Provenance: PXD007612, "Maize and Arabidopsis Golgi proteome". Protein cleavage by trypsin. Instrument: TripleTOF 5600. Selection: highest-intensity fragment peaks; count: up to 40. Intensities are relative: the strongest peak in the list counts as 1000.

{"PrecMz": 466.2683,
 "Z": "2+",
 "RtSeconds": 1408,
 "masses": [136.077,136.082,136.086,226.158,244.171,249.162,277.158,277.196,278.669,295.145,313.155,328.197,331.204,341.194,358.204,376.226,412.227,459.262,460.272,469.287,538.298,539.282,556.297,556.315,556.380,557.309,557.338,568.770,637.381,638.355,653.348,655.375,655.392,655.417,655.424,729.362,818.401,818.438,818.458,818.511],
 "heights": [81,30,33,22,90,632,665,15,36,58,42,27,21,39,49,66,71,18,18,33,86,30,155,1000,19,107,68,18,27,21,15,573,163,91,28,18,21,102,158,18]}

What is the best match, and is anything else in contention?
1) IYVPTNPK (99%)

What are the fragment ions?
136.077 immonium Y; 226.158 y2-H2O; 244.171 y2; 249.162 a2; 277.158 b2; 278.669 y5(2+); 295.145 internal PTN-H2O; 313.155 internal PTN; 328.197 y6(2+); 341.194 y3-NH3; 358.204 y3; 376.226 b3; 412.227 internal VPTN; 459.262 y4; 538.298 y5-H2O; 539.282 y5-NH3; 556.315 y5; 557.309 y5 13C; 637.381 y6-H2O; 638.355 y6-NH3; 655.375 y6; 818.438 y7

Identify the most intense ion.
m/z 556.315 corresponds to y5, i.e. the last 5 residues (PTNPK), charge 1+.

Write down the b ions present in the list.
b2 and b3.

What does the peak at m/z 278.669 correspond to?
The ion y5(2+) gives the peak at m/z 278.669; it corresponds to the last 5 residues (PTNPK), charge 2+.

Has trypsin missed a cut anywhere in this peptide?
It has none.